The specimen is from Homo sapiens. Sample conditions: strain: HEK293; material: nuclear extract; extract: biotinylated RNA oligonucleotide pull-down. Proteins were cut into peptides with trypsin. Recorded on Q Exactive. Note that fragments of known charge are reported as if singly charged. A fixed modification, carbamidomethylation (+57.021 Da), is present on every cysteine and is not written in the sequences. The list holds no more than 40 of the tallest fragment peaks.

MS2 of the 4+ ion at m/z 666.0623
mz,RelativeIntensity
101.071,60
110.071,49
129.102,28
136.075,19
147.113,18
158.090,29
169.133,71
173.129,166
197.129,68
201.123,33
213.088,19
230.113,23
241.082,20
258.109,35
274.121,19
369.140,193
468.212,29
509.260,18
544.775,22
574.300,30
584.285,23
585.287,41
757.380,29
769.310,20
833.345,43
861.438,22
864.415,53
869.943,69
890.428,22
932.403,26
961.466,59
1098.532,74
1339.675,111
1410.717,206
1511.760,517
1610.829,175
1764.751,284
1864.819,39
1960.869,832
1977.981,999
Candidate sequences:
1. SIMAAAGVPVVEGYHGEDQSDQCLK (prob. 90%)
Mods: only the fixed ones
Calculated mass: 2660.2211 Da
Mass error: -0.4 ppm
Intensity explained: 34%
Cleavages seen: 5 of 24
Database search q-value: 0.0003
Protein's organism: Homo sapiens
Neutral mass: 2660.220 Da
Order not shown by the fragments: S1-I2, M3-V8, P9-V10, E12-L24
Peak assignments: y17 1960.869, y15 1764.751, a2 173.129, Q immonium 101.071, H immonium 110.071, y14^2+ 833.345, b2 201.123, y1-H2O 129.102, b7-H2O 584.285, Y immonium 136.075, int MAA 274.121, y1 147.113